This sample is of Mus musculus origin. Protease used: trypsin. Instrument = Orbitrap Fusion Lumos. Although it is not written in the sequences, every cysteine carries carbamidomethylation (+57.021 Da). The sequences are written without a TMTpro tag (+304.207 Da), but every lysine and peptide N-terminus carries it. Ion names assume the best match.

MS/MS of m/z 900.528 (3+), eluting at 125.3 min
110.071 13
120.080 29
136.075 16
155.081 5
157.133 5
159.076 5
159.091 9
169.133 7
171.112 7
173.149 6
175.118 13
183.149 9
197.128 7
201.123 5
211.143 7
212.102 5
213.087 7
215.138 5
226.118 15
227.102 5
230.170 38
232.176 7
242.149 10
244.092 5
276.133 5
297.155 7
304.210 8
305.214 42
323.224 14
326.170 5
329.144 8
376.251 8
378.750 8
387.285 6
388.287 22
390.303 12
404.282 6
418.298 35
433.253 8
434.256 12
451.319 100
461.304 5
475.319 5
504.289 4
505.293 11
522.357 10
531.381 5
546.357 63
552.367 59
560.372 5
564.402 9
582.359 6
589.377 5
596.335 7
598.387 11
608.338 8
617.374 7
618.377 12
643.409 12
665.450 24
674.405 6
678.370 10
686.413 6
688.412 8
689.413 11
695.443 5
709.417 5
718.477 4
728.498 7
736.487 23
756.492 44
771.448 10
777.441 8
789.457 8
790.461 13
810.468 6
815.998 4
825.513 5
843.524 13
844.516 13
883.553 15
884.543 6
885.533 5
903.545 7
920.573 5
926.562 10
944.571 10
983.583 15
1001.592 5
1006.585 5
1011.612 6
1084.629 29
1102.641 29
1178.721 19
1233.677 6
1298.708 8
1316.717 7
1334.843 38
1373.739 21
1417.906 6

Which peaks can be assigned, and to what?
451.32,y1
552.37,y2
665.45,y3
736.49,y4
883.55,y5
1011.61,y6
418.30,b1
546.36,b2
643.41,b3
756.49,b4
843.52,b5
944.57,b6
1001.59,b7
1102.64,b8
1233.68,b9
718.48,y4-H2O
790.46,y12-H2O^2+
825.51,b5-H2O
926.56,b6-H2O
983.58,b7-H2O
1084.63,b8-H2O
1316.72,b10-H2O
1373.74,b11-H2O
390.30,a1
728.50,a4
159.08,int TG
171.11,int GL
183.15,int PL-CO
197.13,int IT-H2O
201.12,int LS
211.14,int PL
215.14,int IT
226.12,int QP
242.15,int LQ
276.13,int QF
120.08,imm F
305.21,whole tag

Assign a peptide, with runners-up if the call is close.
  IQPLSTGTMTGLALQFAITK	99%

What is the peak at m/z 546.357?
The peak at m/z 546.357 comes from b2, that is, the first 2 residues (IQ), charge 1+.

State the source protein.
Matrilin-1 (Matn1, P51942), residues 115 to 134.